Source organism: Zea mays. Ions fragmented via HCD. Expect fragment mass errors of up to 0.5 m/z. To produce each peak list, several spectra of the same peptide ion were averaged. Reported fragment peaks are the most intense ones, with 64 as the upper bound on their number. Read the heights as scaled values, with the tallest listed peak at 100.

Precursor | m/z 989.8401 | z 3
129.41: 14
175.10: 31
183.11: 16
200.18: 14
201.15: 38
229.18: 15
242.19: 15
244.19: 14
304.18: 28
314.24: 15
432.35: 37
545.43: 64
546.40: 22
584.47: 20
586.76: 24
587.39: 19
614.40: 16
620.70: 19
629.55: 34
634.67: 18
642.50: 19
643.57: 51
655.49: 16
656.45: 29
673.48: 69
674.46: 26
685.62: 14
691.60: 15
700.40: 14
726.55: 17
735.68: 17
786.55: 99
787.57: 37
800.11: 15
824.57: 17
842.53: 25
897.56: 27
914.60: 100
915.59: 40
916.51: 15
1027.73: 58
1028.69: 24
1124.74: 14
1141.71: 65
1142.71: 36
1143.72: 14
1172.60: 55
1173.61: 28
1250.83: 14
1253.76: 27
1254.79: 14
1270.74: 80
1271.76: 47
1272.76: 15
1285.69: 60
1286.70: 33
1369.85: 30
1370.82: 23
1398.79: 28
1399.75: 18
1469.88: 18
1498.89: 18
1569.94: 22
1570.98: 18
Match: FDELHSLSENLLAEVENLQLQLQER, probability 99%
Modifications: none | Chemical formula: C129H207N35O45 | Cleavages seen: 17 of 24
Assigned peaks: y1 = 175.10, y2 = 304.18, y3 = 432.35, y4 = 545.43, y4 13C = 546.40, b10++ = 586.76, a5 = 614.40, b5 = 642.50, b11++ = 643.57, y5-H2O = 655.49, y5-NH3 = 656.45, y5 = 673.48, y5 13C = 674.46, y11++ = 685.62, b13-H2O++ = 726.55, b13++ = 735.68, y6 = 786.55, y6 13C = 787.57, b14++ = 800.11, b7-H2O = 824.57, b7 = 842.53, y7-NH3 = 897.56, y7 = 914.60, y7 13C = 915.59, y8 = 1027.73, y8 13C = 1028.69, y9-NH3 = 1124.74, y9 = 1141.71, y9 13C = 1142.71, b10 = 1172.60, b10 13C = 1173.61, y10-NH3 = 1253.76, y10-NH3 13C = 1254.79, y10 = 1270.74, y10 13C = 1271.76, b11 = 1285.69, b11 13C = 1286.70, y11 = 1369.85, y11 13C = 1370.82, b12 = 1398.79, b12 13C = 1399.75, b13 = 1469.88, y12 = 1498.89, y13 = 1569.94, y13 13C = 1570.98